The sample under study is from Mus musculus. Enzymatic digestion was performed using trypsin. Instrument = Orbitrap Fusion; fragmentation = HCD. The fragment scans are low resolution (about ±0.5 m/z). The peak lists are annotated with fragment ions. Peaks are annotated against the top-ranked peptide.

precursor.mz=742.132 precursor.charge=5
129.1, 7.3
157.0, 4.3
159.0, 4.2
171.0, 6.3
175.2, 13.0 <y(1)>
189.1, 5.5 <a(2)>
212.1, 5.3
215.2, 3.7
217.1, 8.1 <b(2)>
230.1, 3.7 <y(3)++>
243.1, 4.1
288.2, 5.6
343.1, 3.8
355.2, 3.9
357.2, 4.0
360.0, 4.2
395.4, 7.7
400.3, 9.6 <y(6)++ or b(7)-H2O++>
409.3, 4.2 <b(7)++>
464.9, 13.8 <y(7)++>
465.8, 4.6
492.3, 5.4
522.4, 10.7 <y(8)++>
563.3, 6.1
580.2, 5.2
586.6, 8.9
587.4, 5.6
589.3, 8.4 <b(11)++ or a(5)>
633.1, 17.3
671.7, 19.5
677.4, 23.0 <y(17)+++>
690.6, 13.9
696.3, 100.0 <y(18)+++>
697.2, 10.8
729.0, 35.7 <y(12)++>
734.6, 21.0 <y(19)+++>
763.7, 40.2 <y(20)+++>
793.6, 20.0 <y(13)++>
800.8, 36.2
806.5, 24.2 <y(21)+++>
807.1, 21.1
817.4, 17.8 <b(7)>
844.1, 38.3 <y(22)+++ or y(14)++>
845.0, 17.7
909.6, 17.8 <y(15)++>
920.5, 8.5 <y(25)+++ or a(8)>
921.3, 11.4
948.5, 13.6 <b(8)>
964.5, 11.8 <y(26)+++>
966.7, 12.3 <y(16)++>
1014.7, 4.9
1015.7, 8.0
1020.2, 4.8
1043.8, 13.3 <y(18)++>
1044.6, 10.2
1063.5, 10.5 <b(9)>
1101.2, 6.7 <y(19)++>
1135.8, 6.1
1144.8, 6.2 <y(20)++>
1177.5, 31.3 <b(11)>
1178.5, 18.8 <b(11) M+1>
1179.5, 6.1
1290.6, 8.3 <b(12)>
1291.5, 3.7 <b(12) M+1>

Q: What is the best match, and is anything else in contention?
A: TDEDRTVMDGGLESDGPNMTENGLEDESRPQRR
Confidence: 99%

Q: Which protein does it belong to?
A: FMR1 autosomal homolog 2 (Fxr2, A0A991EKZ2), residues 630 to 662.

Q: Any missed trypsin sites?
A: Yes, 2; the enzyme did not cut after R5 and R32.